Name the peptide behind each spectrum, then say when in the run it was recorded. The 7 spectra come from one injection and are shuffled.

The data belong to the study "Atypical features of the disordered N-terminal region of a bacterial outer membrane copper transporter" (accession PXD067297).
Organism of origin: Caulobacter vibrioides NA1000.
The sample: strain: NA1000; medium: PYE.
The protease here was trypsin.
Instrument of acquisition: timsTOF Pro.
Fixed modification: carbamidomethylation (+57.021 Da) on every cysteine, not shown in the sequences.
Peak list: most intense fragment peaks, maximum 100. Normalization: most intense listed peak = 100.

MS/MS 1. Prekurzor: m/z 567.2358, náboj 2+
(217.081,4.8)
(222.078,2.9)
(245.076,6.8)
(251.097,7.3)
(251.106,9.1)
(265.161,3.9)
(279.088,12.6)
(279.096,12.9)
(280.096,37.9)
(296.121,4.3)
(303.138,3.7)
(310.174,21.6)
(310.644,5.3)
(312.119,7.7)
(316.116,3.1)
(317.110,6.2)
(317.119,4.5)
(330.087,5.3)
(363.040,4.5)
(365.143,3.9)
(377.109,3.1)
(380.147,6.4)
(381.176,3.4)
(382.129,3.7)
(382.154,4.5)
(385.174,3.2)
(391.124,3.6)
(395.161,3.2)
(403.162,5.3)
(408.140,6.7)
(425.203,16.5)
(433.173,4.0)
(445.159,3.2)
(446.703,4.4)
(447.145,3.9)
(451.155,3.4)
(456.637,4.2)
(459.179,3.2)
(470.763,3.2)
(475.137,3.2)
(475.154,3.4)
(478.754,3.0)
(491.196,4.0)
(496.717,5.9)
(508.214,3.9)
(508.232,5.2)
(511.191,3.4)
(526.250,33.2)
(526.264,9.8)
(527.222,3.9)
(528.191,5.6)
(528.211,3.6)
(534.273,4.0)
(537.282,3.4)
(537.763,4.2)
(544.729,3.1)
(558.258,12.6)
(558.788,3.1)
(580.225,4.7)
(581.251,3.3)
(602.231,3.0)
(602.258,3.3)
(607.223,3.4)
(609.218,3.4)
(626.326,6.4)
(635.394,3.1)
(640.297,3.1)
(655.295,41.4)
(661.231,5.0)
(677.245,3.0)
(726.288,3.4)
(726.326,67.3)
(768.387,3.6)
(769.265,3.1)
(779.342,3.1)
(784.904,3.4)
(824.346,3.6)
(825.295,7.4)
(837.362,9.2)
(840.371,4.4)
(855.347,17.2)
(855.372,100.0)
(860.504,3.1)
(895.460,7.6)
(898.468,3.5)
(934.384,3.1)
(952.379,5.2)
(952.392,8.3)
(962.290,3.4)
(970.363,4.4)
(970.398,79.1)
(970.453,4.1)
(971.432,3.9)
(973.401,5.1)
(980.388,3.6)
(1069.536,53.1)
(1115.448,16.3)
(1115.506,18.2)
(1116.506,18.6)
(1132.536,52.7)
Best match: YDEAETDYK (confidence 99%)
Identified fragments: 217.08 -> TD internal, 245.08 -> DE internal, 251.11 -> a2, 279.10 -> b2, 310.17 -> y2, 316.12 -> DEA internal, 380.15 -> a3, 408.14 -> b3, 425.20 -> y3, 445.16 -> DEAE internal, 526.25 -> y4, 655.30 -> y5, 726.33 -> y6, 837.36 -> y7-H2O, 855.37 -> y7, 952.39 -> y8-H2O, 970.40 -> y8
RT (min): 13.0

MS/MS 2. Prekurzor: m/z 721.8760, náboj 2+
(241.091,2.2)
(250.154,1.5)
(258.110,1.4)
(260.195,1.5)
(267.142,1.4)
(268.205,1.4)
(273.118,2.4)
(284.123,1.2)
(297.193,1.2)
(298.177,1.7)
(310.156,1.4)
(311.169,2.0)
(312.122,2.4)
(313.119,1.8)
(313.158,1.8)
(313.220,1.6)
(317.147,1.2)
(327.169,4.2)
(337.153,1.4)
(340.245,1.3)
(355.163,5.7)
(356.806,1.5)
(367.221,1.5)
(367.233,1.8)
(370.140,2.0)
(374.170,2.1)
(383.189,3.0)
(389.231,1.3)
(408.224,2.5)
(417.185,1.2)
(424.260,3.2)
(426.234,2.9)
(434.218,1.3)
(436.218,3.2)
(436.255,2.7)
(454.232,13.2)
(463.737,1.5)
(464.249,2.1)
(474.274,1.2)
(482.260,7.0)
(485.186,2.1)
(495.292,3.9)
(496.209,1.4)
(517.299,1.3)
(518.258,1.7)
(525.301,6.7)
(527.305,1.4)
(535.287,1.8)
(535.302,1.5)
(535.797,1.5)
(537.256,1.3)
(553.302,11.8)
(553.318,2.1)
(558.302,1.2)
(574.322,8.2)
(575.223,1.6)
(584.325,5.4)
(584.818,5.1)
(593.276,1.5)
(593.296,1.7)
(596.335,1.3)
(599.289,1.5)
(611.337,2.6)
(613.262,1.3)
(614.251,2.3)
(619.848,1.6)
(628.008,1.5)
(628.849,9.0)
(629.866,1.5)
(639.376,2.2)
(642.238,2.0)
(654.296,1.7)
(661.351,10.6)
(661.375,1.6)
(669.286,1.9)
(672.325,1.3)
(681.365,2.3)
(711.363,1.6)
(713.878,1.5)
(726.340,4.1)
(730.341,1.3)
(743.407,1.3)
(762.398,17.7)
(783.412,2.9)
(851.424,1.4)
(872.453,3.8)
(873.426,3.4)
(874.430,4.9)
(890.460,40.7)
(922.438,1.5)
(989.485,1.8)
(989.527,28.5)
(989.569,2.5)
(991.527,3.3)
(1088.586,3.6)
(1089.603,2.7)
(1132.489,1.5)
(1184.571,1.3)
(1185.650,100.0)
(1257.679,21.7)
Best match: ADAPVVQTSGQELK (confidence 99%)
Identified fragments: 258.11 -> b3, 260.20 -> y2, 273.12 -> SGQ internal, 284.12 -> DAP internal, 317.15 -> QTS internal, 327.17 -> a4, 337.15 -> b4-H2O, 355.16 -> b4, 367.23 -> APVV internal, 374.17 -> QTSG internal, 426.23 -> a5, 436.22 -> b5-H2O, 454.23 -> b5, 517.30 -> y4, 525.30 -> a6, 535.29 -> b6-H2O, 535.80 -> y10-H2O++, 553.30 -> b6, 574.32 -> y5, 584.33 -> y11-H2O++, 584.82 -> y11-NH3++, 619.85 -> y12-H2O++, 628.85 -> y12++, 661.35 -> y6, 681.37 -> b7, 762.40 -> y7, 851.42 -> b9-H2O, 872.45 -> y8-H2O, 873.43 -> y8-NH3, 890.46 -> y8, 989.53 -> y9, 1088.59 -> y10, 1185.65 -> y11
RT (min): 22.7

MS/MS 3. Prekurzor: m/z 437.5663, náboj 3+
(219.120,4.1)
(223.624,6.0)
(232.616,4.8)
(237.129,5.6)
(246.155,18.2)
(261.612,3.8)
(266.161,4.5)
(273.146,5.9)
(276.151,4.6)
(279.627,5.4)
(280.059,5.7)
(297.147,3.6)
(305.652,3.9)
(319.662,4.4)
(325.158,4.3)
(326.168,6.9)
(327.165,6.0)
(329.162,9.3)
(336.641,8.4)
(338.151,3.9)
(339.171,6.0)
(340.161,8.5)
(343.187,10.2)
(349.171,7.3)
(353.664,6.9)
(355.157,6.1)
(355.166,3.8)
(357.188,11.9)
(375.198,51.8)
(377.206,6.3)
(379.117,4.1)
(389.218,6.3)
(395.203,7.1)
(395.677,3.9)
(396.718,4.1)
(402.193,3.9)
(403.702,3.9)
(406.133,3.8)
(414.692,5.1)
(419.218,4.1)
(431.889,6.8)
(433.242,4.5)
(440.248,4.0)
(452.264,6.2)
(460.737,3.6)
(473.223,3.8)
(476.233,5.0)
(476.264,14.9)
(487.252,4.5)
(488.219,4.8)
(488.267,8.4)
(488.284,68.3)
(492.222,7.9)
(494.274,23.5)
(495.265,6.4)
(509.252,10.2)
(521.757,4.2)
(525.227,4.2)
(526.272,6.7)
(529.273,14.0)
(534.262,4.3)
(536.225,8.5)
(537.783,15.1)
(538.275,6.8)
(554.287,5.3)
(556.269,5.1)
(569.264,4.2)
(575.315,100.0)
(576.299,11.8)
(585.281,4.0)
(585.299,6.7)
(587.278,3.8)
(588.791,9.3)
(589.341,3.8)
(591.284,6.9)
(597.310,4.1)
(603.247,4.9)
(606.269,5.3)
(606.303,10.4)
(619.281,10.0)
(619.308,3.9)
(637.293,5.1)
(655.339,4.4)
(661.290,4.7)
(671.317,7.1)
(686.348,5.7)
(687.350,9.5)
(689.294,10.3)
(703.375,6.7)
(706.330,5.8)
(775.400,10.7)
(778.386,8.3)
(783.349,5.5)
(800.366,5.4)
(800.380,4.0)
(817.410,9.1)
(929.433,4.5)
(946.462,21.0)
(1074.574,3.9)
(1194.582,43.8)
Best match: VHKENQSLEAR (confidence 99%)
Identified fragments: 246.16 -> y2, 266.16 -> HK internal, 343.19 -> y6-H2O++, 357.19 -> y3-H2O, 375.20 -> y3, 395.20 -> HKE internal, 431.89 -> prec-NH3+++, 476.26 -> b4-H2O, 488.28 -> y4, 494.27 -> b4, 509.25 -> HKEN internal, 529.27 -> y9-NH3++, 537.78 -> y9++, 575.32 -> y5, 591.28 -> b5-NH3, 597.31 -> y10-H2O++, 606.30 -> y10++, 686.35 -> y6-NH3, 703.38 -> y6, 800.38 -> y7-NH3, 817.41 -> y7, 929.43 -> y8-NH3, 946.46 -> y8, 1194.58 -> y10-NH3
RT (min): 8.3

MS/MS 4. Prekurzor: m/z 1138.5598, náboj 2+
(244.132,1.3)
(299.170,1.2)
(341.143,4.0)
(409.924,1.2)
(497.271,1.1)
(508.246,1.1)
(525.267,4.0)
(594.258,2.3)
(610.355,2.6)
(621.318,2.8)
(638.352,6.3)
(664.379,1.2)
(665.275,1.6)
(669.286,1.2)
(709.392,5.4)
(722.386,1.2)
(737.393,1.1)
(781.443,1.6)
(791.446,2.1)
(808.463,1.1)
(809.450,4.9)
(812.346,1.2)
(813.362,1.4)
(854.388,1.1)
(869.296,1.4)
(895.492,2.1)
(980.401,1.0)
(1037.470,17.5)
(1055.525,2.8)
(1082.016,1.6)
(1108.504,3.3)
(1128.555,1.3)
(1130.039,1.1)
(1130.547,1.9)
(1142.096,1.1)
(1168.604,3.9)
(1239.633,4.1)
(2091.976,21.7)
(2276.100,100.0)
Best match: LAPENIAVSCIAPGAFASDMNK (confidence 99%)
Identified fragments: 244.13 -> y2-NH3, 299.17 -> NIA internal, 341.14 -> PEN internal, 497.27 -> a5, 508.25 -> b5-NH3, 525.27 -> b5, 594.26 -> y5, 610.36 -> a6, 621.32 -> b6-NH3, 638.35 -> b6, 709.39 -> b7, 808.46 -> b8, 812.35 -> y7, 895.49 -> b9, 1037.47 -> y10, 1055.53 -> b10, 1082.02 -> y21++, 1108.50 -> y11, 1130.04 -> prec-NH3++, 1130.55 -> prec-NH3++ M+1, 1168.60 -> b11, 1239.63 -> b12, 2091.98 -> y20, 2276.10 -> prec
RT (min): 45.7

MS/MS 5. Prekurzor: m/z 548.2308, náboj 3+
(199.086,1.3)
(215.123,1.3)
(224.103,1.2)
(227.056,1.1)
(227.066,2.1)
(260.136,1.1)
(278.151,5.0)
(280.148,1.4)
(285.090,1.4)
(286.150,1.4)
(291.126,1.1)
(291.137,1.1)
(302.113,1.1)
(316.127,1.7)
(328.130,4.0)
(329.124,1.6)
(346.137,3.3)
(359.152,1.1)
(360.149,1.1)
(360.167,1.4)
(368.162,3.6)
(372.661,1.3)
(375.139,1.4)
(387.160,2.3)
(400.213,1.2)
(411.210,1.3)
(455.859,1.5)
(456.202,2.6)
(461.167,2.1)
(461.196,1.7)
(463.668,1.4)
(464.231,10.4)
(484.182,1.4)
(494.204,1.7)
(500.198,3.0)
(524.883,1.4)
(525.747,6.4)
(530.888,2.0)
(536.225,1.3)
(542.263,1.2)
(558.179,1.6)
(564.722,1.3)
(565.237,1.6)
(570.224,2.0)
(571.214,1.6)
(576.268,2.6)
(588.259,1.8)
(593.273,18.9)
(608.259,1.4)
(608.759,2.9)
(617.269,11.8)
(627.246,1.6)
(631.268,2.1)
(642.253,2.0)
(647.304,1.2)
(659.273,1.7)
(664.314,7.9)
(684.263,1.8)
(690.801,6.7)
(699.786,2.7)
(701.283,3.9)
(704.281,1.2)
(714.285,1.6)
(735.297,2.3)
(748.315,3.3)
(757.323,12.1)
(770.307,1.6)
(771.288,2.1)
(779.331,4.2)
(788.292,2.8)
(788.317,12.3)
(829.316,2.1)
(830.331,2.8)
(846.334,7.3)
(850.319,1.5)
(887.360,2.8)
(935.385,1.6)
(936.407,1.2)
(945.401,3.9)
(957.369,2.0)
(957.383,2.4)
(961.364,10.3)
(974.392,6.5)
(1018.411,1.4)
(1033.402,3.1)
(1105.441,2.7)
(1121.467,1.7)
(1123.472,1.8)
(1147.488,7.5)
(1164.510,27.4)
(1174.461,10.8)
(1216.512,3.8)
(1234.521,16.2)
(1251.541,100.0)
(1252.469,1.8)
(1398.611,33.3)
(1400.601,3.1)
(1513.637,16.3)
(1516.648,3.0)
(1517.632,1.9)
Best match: EDFSDRNDAEWMK (confidence 99%)
Identified fragments: 227.07 -> b2-H2O, 278.15 -> y2, 316.13 -> EW internal, 461.17 -> b4-H2O, 464.23 -> y3, 593.27 -> y4, 617.27 -> y10-H2O++, 664.31 -> y5, 690.80 -> y11-H2O++, 748.32 -> y12-H2O++, 757.32 -> y12++, 779.33 -> y6, 846.33 -> b7-H2O, 961.36 -> b8-H2O, 1147.49 -> y9-NH3, 1164.51 -> y9, 1234.52 -> y10-NH3, 1251.54 -> y10, 1398.61 -> y11, 1513.64 -> y12
RT (min): 26.4

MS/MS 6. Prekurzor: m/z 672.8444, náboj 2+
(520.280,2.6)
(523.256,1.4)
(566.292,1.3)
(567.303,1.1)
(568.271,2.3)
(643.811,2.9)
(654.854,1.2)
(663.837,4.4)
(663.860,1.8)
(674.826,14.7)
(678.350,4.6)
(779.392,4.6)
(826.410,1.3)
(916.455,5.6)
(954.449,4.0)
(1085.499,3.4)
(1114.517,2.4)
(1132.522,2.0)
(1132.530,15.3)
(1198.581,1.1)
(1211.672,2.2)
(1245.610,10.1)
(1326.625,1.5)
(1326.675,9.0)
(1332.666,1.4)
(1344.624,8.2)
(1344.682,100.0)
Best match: VLSEHTSAEMLK (confidence 99%)
Identified fragments: 520.28 -> y4, 523.26 -> y9++, 566.29 -> b5, 663.84 -> prec-H2O++, 678.35 -> y6, 779.39 -> y7, 916.46 -> y8, 954.45 -> b9, 1085.50 -> b10, 1114.52 -> y10-H2O, 1132.53 -> y10, 1198.58 -> b11, 1245.61 -> y11, 1344.68 -> prec
RT (min): 21.1

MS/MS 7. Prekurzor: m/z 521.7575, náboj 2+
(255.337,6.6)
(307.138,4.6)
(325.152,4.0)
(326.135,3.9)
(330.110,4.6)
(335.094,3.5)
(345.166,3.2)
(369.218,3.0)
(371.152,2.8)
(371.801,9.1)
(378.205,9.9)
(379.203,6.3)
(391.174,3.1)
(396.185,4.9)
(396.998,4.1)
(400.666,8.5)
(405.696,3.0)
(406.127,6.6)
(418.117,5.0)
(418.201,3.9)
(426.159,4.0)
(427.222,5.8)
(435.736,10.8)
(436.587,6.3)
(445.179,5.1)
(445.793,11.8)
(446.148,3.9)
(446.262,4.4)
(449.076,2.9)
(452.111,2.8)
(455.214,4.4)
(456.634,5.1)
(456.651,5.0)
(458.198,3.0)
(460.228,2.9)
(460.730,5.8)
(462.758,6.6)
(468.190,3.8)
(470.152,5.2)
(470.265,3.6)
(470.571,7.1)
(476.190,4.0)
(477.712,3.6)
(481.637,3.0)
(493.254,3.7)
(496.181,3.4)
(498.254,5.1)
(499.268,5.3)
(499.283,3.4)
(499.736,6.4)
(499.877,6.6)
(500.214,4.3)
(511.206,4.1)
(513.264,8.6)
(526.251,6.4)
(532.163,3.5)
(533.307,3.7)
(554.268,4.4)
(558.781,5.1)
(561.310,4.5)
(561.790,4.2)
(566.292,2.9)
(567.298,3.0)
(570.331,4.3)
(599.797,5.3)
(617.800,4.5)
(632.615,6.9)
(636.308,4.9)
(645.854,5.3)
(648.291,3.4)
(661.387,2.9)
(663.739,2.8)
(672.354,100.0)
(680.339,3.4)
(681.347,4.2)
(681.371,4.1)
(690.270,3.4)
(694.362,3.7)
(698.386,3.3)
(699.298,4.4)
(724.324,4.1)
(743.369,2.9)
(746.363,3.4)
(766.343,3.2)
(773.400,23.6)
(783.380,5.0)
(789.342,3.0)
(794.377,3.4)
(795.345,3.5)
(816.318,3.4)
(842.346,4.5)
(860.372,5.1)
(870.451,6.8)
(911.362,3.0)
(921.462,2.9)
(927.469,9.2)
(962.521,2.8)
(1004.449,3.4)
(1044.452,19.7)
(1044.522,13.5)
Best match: DGPTPEEVAK (confidence 99%)
Identified fragments: 371.15 -> b4, 378.21 -> y7-H2O++, 427.22 -> y8-NH3++, 435.74 -> y8++, 446.26 -> y4, 455.21 -> PEEV internal, 526.25 -> PEEVA internal, 672.35 -> y6, 773.40 -> y7, 870.45 -> y8, 927.47 -> y9
RT (min): 16.1